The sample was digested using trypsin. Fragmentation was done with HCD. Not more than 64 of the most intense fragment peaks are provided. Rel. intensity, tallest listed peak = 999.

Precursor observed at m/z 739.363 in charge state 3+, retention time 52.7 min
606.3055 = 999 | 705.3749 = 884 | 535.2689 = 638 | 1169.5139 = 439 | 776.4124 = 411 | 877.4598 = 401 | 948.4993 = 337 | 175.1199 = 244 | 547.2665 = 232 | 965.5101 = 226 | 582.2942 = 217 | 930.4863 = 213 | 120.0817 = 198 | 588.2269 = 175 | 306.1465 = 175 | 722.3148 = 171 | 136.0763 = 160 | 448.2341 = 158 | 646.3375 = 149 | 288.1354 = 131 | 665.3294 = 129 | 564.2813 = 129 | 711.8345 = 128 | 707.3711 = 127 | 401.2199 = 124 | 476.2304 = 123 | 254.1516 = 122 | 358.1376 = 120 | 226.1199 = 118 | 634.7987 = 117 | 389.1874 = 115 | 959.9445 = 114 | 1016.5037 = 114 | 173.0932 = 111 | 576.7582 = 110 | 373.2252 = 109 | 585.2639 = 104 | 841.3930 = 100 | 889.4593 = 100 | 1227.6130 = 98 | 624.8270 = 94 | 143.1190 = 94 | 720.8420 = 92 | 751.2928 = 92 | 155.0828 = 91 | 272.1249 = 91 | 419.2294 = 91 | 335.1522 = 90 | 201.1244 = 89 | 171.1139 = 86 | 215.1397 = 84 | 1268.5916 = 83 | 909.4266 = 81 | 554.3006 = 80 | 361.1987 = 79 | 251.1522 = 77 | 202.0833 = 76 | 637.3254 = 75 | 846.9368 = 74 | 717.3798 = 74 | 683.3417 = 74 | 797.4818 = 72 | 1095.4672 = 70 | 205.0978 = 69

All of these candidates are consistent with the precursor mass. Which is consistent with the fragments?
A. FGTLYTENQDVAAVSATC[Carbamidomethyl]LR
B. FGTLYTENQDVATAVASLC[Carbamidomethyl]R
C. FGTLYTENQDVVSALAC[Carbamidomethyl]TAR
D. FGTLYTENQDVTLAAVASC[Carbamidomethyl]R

FGTLYTENQDVATAVASLC[Carbamidomethyl]R, choice B.

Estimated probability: 99%
Ions assigned: 120.0817 F immonium, 136.0763 Y immonium, 143.1190 internal-VA-28, 155.0828 internal-AT-18, 171.1139 internal-VA, 173.0932 internal-AT, 175.1199 y1, 201.1244 internal-SL, 205.0978 b2, 215.1397 internal-TL, 288.1354 b3-18, 306.1465 b3, 335.1522 y2, 358.1376 internal-NQD, 401.2199 b4-18, 419.2294 b4, 448.2341 y3, 535.2689 y4, 554.3006 a5, 564.2813 b5-18, 582.2942 b5, 606.3055 y5, 665.3294 b6-18, 683.3417 b6, 705.3749 y6, 776.4124 y7, 877.4598 y8, 930.4863 y9-18, 948.4993 y9, 1169.5139 b10, 1268.5916 b11